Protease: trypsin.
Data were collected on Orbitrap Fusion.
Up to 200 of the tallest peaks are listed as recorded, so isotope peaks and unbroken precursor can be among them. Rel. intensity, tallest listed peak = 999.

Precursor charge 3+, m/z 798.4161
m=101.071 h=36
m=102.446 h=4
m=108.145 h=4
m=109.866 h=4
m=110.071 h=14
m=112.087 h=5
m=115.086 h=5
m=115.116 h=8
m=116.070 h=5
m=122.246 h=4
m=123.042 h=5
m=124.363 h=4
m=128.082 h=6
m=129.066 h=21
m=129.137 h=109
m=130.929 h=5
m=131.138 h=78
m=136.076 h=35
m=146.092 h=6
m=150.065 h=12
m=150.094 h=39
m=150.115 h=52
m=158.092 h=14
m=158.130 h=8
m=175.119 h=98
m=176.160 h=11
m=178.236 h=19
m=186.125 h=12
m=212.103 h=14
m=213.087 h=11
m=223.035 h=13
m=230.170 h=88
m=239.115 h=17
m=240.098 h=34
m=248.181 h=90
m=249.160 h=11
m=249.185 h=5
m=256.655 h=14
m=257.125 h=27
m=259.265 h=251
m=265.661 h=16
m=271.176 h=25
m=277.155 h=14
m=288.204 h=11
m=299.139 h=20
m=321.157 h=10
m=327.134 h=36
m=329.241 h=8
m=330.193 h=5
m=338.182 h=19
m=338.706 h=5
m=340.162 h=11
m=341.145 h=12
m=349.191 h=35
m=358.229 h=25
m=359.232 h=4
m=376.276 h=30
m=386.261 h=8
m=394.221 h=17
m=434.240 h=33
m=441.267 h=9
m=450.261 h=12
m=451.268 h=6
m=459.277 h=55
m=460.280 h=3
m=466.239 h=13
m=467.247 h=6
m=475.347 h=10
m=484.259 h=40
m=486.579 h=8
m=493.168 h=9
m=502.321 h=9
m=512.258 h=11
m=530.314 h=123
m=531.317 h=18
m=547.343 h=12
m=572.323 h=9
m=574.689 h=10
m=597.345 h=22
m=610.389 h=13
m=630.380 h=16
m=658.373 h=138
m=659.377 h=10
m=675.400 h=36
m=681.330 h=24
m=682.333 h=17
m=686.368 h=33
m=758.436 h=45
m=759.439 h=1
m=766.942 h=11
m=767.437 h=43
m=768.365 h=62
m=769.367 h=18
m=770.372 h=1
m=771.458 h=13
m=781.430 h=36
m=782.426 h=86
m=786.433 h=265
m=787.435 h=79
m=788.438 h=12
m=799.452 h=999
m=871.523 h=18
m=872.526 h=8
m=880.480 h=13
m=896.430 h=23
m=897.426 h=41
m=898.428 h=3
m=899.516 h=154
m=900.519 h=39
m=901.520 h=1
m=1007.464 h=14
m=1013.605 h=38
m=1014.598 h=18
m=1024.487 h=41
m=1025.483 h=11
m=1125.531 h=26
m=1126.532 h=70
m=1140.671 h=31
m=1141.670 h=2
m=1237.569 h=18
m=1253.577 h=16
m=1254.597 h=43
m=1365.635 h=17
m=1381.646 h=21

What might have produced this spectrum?
1. [TMT6plex]-QTAQQLIQQTQQSSQQYR	99%

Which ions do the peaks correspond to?
immonium Q 101.071; immonium R-17 112.087; reporter 129.137; reporter 131.138; immonium Y 136.076; y1-17 158.092; y1 175.119; intact tag 230.170; y2-17 321.157; y2 338.182; b1 358.229; b1 13C 359.232; b2-18 441.267; b2 459.277; b2 13C 460.280; y3 466.239; y3 13C 467.247; a3 502.321; b3 530.314; b3 13C 531.317; a4 630.380; b4 658.373; b4 13C 659.377; y5 681.330; y5 13C 682.333; a5 758.436; a5 13C 759.439; y6 768.365; y6 13C 769.367; y6 13C2 770.372; b5 786.433; b5 13C 787.435; b5 13C2 788.438; a6 871.523; a6 13C 872.526; y7 896.430; b6 899.516; b6 13C 900.519; b6 13C2 901.520; y8-17 1007.464; y8 1024.487; y8 13C 1025.483; y9 1125.531; y10 1253.577; y11 1381.646